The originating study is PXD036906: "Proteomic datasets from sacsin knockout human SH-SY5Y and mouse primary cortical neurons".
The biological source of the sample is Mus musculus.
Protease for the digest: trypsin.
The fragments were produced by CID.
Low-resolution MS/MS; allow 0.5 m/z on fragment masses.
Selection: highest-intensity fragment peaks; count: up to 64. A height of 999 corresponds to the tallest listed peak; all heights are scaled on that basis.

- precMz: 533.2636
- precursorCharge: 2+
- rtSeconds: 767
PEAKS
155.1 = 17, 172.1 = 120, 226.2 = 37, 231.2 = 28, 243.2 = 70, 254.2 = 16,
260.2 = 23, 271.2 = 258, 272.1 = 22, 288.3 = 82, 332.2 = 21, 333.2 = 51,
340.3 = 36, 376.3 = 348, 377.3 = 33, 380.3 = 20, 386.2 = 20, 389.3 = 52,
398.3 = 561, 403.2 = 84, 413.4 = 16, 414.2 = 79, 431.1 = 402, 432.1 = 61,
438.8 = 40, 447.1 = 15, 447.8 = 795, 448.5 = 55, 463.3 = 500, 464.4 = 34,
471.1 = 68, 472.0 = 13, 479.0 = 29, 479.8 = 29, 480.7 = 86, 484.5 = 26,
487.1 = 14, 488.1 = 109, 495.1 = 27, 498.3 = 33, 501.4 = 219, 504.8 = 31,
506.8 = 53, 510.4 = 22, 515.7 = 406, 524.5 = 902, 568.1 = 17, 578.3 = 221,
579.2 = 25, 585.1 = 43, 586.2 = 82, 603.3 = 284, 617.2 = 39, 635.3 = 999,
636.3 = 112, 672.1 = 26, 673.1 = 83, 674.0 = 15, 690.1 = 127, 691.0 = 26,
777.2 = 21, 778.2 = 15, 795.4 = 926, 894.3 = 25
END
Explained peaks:
- y1 +K(tmt), 376.3
- y2 +S, 463.3
- y3 +D, 578.3
- y4 +G, 635.3
- y5 +C(cam), 795.4
- y5 2+, 398.3
- y6 +V, 894.3
- y6 2+, 447.8
- y7 2+ +N, 504.8
- b2 +GN, 172.1
- b3 +V, 271.2
- b4 +C(cam), 431.1
- b5 +G, 488.1
- b6 +D, 603.3
- b4-NH3, 414.2
- b5-NH3, 471.1
- b6-H2O, 585.1
- b6-NH3, 586.2
- a3, 243.2
- a4, 403.2
- prec-H2O 2+, 524.5
- y1 M+1, 377.3
- b4 M+1, 432.1
- y2 M+1, 464.4
- b5-NH3 M+1, 472.0
- y3 M+1, 579.2
- y4 M+1, 636.3
Peptide: GNVC(cam)GDSK(tmt), 99%
Molecular formula: C39[13C]4H73N12[15N]O16S
Theoretical neutral mass: 1064.5123 Da
Mass error: +0.3 ppm
Share of listed intensity explained: 79%
Bond coverage: 7 of 7
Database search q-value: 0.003
Species: Mus musculus
Residues the ladder does not order: none